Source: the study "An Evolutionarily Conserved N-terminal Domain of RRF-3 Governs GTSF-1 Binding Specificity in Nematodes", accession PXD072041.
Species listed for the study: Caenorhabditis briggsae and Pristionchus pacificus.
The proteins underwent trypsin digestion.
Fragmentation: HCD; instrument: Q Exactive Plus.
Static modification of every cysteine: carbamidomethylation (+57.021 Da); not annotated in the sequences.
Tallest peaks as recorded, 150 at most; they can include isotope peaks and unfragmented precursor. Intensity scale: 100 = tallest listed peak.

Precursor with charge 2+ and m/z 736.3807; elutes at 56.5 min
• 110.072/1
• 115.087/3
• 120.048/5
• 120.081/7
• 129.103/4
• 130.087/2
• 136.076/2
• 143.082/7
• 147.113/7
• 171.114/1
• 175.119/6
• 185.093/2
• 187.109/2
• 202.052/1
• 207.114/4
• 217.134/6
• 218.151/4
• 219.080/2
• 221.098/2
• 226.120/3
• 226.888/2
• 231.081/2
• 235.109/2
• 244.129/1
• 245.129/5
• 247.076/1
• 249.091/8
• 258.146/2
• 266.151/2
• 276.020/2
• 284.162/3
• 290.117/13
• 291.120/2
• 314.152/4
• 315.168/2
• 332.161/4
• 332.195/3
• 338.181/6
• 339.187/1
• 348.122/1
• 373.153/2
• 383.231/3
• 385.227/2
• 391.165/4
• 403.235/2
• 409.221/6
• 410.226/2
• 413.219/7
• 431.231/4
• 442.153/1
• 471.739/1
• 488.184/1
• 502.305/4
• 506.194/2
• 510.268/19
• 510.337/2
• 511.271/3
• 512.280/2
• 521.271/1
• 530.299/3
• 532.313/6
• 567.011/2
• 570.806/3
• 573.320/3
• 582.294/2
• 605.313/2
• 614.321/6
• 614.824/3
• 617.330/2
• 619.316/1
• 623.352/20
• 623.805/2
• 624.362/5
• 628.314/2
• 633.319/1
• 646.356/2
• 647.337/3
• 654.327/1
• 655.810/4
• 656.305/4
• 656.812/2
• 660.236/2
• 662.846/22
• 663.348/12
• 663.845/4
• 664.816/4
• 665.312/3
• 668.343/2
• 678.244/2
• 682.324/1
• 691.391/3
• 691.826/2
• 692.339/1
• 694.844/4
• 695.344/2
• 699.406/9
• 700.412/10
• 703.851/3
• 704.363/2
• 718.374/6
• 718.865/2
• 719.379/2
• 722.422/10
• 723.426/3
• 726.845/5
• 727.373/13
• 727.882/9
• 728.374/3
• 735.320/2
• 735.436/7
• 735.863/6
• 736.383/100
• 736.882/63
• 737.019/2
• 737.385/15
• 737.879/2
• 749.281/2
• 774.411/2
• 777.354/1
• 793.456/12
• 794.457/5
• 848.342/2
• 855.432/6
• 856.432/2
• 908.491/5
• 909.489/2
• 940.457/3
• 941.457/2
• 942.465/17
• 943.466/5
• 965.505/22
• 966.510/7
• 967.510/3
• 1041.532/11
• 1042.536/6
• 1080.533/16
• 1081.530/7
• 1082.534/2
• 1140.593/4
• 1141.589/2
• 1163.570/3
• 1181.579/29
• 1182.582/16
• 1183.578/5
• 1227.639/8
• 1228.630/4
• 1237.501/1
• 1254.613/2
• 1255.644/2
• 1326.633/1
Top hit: FPSVVSHADSLNAK
How sure: 99%
PTMs: none; Chemical formula: C65H102N18O21; Calculated monoisotopic mass: 1470.7467 Da; Precursor mass error: +0.1 ppm; Matched intensity: 50%; Cleavages seen: 12 of 13; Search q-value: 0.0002; Residues whose order the peaks leave open: S10-L11
Fragment ions: imm(H) (110.072) | imm(F) (120.081) | y1-H2O+ (129.103) | y1-NH3+ (130.087) | y1+ (147.113) | a2+ (217.134) | y2+ (218.151) | b2+ (245.129) | PSV-H2O internal (266.151) | PSV internal (284.162) | b3-H2O+ (314.152) | y3-NH3+ (315.168) | b3+ (332.161) | y3+ (332.195) | PSVV internal (383.231) | a4+ (403.235) | b8++ (413.219) | b4+ (431.231) | y9++ (471.739) | a5+ (502.305) | y10++ (521.271) | b5+ (530.299) | y5+ (532.313) | y11++ (570.806) | y12-H2O++ (605.313) | y12++ (614.321) | y12++ M+1 (614.824) | b6+ (617.330) | y6+ (647.337) | b13-H2O++ (654.327) | y13++ (662.846) | y13++ M+1 (663.348) | y13++ M+2 (663.845) | y7+ (718.374) | y7+ M+1 (719.379) | p-H2O++ (727.373) | p-H2O++ M+1 (727.882) | p++ (736.383) | p++ M+1 (736.882) | p++ M+2 (737.385) | y8+ (855.432) | y8+ M+1 (856.432) | b9+ (940.457) | b9+ M+1 (941.457) | y9+ (942.465) | y9+ M+1 (943.466) | y10+ (1041.532) | y10+ M+1 (1042.536) | y11+ (1140.593) | y11+ M+1 (1141.589) | y12+ (1227.639) | b12+ (1254.613)